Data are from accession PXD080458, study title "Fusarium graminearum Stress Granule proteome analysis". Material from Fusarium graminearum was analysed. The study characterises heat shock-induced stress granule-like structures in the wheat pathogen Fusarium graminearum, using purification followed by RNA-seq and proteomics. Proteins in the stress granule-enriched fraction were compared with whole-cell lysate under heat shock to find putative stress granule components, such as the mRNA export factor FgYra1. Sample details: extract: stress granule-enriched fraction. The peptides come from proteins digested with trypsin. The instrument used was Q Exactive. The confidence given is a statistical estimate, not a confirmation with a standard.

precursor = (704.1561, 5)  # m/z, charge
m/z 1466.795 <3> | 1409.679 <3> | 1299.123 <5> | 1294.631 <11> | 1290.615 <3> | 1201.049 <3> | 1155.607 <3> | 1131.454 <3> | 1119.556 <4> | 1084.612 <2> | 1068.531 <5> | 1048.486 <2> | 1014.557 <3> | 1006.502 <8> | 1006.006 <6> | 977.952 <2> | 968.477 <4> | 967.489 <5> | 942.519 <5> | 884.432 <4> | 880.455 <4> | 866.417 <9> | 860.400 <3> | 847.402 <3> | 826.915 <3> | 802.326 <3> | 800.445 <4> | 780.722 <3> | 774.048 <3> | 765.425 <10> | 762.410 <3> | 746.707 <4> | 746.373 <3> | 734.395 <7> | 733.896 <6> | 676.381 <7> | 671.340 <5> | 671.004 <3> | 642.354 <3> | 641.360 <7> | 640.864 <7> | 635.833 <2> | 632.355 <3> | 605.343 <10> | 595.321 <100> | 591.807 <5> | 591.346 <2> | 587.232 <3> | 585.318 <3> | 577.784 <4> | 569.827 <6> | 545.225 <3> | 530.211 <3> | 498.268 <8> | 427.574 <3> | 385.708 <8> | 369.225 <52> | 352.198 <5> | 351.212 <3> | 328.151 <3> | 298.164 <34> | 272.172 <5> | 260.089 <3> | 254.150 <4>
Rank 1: IVPVGPPHSKPGALAAADGEDKDPETSDGLPEPPR (very likely, 90%)
Elemental formula: C153H242N42O53; Cleavages seen: 10 of 34; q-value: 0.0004; Precursor neutral mass: 3515.744 Da; Stretches of unproven order: I1-A15, A16-D23, P24-E25, G29-L30, P34-R35
Peak annotations:
m/z 254.150: internal PVG
m/z 260.089: internal SDG
m/z 272.172: y2+
m/z 298.164: y5++
m/z 328.151: internal PET
m/z 351.212: y3-H2O+
m/z 352.198: y3-NH3+
m/z 369.225: y3+
m/z 498.268: y4+
m/z 530.211: internal PETSD
m/z 585.318: internal PVGPPH
m/z 587.232: internal PETSDG
m/z 595.321: y5+
m/z 765.425: y7+
m/z 880.455: y8+
m/z 967.489: y9+
m/z 1048.486: y20++
m/z 1068.531: y10+
m/z 1294.631: y12+